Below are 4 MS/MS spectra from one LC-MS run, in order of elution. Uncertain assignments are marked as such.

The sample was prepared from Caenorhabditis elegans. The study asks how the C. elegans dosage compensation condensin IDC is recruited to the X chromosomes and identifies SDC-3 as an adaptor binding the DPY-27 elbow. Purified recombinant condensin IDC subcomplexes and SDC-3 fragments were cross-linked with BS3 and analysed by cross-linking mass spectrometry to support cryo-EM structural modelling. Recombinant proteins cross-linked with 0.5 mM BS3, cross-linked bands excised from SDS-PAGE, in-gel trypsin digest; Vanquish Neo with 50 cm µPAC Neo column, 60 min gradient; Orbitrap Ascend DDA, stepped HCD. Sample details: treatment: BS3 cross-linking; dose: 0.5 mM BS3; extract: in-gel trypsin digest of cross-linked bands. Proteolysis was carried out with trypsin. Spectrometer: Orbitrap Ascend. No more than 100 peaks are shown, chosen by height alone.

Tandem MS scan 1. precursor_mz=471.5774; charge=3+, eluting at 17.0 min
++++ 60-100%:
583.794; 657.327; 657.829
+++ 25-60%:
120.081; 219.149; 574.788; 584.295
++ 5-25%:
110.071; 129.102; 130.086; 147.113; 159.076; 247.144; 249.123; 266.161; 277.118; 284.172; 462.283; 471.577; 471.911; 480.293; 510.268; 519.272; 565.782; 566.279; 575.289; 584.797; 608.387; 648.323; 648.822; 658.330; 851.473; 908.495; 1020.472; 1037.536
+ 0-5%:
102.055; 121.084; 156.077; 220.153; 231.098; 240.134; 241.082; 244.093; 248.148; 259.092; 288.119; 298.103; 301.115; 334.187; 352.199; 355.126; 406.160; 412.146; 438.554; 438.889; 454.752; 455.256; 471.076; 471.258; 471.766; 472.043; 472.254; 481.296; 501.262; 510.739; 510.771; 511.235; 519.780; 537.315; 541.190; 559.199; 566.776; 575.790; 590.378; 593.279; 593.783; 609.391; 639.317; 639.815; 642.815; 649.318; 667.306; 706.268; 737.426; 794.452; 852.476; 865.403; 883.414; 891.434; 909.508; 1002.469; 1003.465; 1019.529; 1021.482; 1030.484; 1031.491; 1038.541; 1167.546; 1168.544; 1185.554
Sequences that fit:
1) VFEE(+57.02)NEKPVHK: 35%
2) VFEENE(+57.02)KPVHK: 30%
Assignments (best match):
y10++	657.33
y9++	583.79
y10++ isotope	657.83
immonium F	120.08
a2	219.15
y9-H2O++	574.79
y9++ isotope	584.30
y4	480.29
y9-H2O++ isotope	575.29
y10-H2O++	648.32
y8++	519.27
y1-H2O	129.10
b2	247.14
y10++ 2nd isotope	658.33
y10-H2O++ isotope	648.82
y2	284.17
y1	147.11
internal FE-CO	249.12
internal FE	277.12
y8-H2O++	510.27
y9++ 2nd isotope	584.80
p+++	471.58
y8	1037.54
immonium H	110.07
y4-H2O	462.28
y2-H2O	266.16
y5	608.39
y7	851.47
p+++ isotope	471.91
y1-NH3	130.09
y4 isotope	481.30
a2 isotope	220.15
y8 isotope	1038.54
y10-H2O++ 2nd isotope	649.32
y9-H2O++ 2nd isotope	575.79
b8	1030.48
internal PVH	334.19
immonium F isotope	121.08
y10+++	438.55
y7 isotope	852.48
y8-H2O++ isotope	510.77
internal E(+57.02)N	301.12
immonium E	102.06
y8-H2O	1019.53
y6	737.43
y10+++ isotope	438.89
internal NE	244.09
b2 isotope	248.15
y5 isotope	609.39
internal EE(+57.02)NE	559.20
b8 isotope	1031.49

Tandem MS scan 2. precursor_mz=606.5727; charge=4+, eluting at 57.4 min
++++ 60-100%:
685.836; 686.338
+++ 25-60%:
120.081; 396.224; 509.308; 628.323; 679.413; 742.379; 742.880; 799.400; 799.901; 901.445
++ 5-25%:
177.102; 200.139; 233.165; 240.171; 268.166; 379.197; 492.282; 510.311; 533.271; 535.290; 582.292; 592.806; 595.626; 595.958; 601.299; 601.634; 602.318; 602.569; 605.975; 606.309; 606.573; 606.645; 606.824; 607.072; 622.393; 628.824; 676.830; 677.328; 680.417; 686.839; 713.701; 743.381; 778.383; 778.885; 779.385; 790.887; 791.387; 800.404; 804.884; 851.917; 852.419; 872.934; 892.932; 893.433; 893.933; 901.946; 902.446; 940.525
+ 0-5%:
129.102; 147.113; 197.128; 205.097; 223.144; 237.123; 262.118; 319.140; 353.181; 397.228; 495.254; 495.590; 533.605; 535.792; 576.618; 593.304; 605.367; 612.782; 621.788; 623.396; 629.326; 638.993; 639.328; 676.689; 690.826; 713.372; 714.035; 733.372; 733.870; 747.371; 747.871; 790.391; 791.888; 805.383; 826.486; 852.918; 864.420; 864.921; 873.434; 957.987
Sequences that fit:
1) (+26.02)-QLQLLGFNIDADTEKREHAAK: 90%
PTMs: an acetaldehyde adduct on the N-terminus
Share of listed intensity explained: 85%
Organism: Caenorhabditis elegans
Assignments:
y12++	685.84
y12++ isotope	686.34
y14++	799.40
immonium F	120.08
y13++	742.38
b4	509.31
y14++ isotope	799.90
y11++	628.32
y16++	901.45
b6	679.41
y13++ isotope	742.88
b3	396.22
y16++ isotope	901.95
y12++ 2nd isotope	686.84
y16-NH3++	892.93
y16-NH3++ isotope	893.43
y11++ isotope	628.82
p++++ isotope	606.82
b5	622.39
y14-NH3++	790.89
p++++	606.57
b3-NH3	379.20
b2	268.17
y14++ 2nd isotope	800.40
y14-NH3++ isotope	791.39
b6 isotope	680.42
y13++ 2nd isotope	743.38
internal GF-CO	177.10
y16++ 2nd isotope	902.45
y9++	535.29
b4-NH3	492.28
b4 isotope	510.31
p++++ 2nd isotope	607.07
y10++	592.81
y12-H2O++	676.83
a2	240.17
y12-H2O++ isotope	677.33
y16+++	601.30
y16-NH3++ 2nd isotope	893.93
p-NH3++++	602.32
y15+++	582.29
y2-H2O	200.14
y15++	872.93
y16+++ isotope	601.63
b8	940.53
y14+++	533.27
p-NH3++++ isotope	602.57
y15++ isotope	873.43
internal GFN	319.14
y17+++	638.99
y9++ isotope	535.79
y13+++	495.25
internal FN	262.12
b7	826.49
y13+++ isotope	495.59
y18+++	676.69
y11++ 2nd isotope	629.33
y17++	957.99
b5 isotope	623.40
y15-NH3++	864.42
b3 isotope	397.23
y17+++ isotope	639.33
y10++ isotope	593.30
y13-H2O++	733.37
y14+++ isotope	533.61
internal GF	205.10
y15-NH3++ isotope	864.92
y13-H2O++ isotope	733.87
y14-H2O++	790.39
y14-NH3++ 2nd isotope	791.89
y1	147.11
y1-H2O	129.10

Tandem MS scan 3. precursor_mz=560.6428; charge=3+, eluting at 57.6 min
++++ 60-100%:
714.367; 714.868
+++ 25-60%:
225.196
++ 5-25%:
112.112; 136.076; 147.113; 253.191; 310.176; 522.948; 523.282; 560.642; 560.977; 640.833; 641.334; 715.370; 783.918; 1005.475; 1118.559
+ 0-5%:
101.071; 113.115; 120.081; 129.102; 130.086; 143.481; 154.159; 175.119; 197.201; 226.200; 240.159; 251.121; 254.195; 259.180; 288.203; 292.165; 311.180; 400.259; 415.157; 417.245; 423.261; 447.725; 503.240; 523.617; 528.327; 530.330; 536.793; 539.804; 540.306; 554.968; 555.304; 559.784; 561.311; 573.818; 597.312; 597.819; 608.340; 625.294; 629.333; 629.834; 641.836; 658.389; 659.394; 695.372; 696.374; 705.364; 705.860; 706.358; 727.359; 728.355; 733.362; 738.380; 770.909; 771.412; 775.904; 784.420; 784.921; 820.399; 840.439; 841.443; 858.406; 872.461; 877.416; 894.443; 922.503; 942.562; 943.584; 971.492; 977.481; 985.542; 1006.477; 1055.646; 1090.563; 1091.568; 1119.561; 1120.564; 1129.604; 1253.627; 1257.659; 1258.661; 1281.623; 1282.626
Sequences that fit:
1) (+26.02)-ILFSDRNISGQIYK: 75%
Assignments:
y12++	714.37
y12++ isotope	714.87
a2	225.20
p+++	560.64
a1	112.11
p+++ isotope	560.98
b2	253.19
y11++	640.83
y12++ 2nd isotope	715.37
y11++ isotope	641.33
y2	310.18
immonium Y	136.08
y1	147.11
p+++ 2nd isotope	561.31
y1-H2O	129.10
y6	695.37
y9++	539.80
a2 isotope	226.20
y13++	770.91
y12-NH3++	705.86
b11	1257.66
y1-NH3	130.09
y13++ isotope	771.41
y12-H2O++	705.36
y12-NH3++ isotope	706.36
y10++	597.31
b11 isotope	1258.66
y9++ isotope	540.31
immonium F	120.08
y11++ 2nd isotope	641.84
b2 isotope	254.20
b11++	629.33
y6 isotope	696.37
immonium Q	101.07
y3	423.26
b7	872.46
y2-H2O	292.17
a1 isotope	113.12
y5	608.34
p-NH3+++	554.97
y10++ isotope	597.82
y2 isotope	311.18
b11++ isotope	629.83
p-NH3+++ isotope	555.30
b9++	536.79
b3	400.26
b8	985.54
y8	922.50
b10	1129.60

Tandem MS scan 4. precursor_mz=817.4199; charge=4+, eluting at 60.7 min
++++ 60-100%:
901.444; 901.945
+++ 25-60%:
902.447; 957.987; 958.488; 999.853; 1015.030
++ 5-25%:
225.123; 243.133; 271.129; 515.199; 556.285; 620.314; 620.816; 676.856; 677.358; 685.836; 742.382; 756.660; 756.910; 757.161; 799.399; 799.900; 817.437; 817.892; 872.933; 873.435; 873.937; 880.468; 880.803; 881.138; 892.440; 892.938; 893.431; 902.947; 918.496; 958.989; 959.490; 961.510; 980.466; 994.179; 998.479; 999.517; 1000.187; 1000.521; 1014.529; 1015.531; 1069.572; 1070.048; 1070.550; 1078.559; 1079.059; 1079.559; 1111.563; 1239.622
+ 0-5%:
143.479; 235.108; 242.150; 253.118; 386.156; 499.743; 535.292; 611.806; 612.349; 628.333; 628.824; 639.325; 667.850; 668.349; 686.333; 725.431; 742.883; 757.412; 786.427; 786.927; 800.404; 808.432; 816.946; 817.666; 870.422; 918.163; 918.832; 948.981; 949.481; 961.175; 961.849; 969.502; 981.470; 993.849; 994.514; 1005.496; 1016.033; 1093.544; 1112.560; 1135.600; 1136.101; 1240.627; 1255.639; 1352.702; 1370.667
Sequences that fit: unidentified